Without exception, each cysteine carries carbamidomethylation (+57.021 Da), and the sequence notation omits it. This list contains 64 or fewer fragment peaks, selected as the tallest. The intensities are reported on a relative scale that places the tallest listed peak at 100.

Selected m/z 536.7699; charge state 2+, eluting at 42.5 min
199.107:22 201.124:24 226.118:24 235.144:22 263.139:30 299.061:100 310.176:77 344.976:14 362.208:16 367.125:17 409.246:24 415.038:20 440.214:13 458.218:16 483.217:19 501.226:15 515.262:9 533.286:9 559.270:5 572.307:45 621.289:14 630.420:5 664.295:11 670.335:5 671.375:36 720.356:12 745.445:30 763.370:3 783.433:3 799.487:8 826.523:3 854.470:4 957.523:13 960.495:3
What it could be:
  (+43.01)-DDKVYVYK: medium, 70%
  DDK(+43.01)VYVYK: very low, 5%
Peak labels for the leading candidate:
310.176	y2+
362.208	int. VYV
409.246	y3+
483.217	b4-H2O+
501.226	b4+
572.307	y4+
664.295	b5+
671.375	y5+
763.370	b6+

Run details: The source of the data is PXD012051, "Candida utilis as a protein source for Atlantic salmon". Sample species: Salmo salar. The sample: material: blood plasma. Protease: trypsin. Instrument used: Q Exactive.